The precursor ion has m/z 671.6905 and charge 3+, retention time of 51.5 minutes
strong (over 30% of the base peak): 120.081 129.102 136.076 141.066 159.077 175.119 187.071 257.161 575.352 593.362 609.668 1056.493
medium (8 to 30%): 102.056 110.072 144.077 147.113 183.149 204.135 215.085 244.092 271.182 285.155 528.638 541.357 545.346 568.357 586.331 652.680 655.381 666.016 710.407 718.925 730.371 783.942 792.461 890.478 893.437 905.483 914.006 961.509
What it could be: {"GEGGEFSVDRPIIDRPIR": "90%"}
Molecular formula: C87H141N27O28
Monoisotopic mass: 2012.0439 Da
Error: +2.8 ppm
Matched intensity: 40%
Protein's organism: Homo sapiens
Residues whose order the peaks leave open: G4-E5, S7-D9, R10-D14, R15-I17
Peak assignments: 102.06 (imm(E)); 120.08 (imm(F)); 159.08 (a2); 175.12 (y1); 187.07 (b2); 244.09 (b3); 271.18 (y4^2); 541.36 (y4); 568.36 (y9^2); 609.67 (y16^3); 652.68 (y17^3); 666.02 (precursor-NH3^3); 710.41 (y12-NH3^2); 718.93 (y12^2); 783.94 (y13-NH3^2); 792.46 (y13^2); 905.48 (y16-NH3^2); 914.01 (y16^2)

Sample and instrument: The analysed material came from Homo sapiens. Sample conditions: material: liver tissue; method: LC-MS/MS, Q Exactive HF. Digestion was done with trypsin. Fragmented using HCD.